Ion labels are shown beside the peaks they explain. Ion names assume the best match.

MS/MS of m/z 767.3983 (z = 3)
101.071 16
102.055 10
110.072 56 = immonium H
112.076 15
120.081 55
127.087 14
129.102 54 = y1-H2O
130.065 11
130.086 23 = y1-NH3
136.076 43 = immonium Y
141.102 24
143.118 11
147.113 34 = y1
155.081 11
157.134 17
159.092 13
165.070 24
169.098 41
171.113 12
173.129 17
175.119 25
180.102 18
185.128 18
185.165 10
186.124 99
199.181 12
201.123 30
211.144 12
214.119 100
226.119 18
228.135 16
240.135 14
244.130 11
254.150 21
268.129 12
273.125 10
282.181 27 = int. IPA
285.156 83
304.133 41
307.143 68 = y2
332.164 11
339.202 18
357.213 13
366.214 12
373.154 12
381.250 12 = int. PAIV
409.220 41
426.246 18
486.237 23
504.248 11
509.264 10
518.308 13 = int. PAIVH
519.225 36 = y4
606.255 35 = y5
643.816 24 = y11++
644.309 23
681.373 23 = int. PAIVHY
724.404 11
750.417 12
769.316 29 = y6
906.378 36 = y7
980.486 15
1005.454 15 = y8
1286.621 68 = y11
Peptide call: (carb)-N(deam)VAIMKSIIPAIVHYSPDC(cam)K
Confidence: good, 85%
Close rivals: none in contention
PTMs: carbamylation on the N-terminus, deamidation on N1 and carbamidomethylation on C19
Calculated mass: 2299.1705 Da
Error: +1.1 ppm
Explained intensity: 36%
Source protein: L-lactate dehydrogenase C chain (LDHC, P07864)
Position in protein: 113-132

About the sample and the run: Sample: Homo sapiens. Sample details: material: ejaculated spermatozoa. Protease for the digest: trypsin. The data were collected using HCD fragmentation.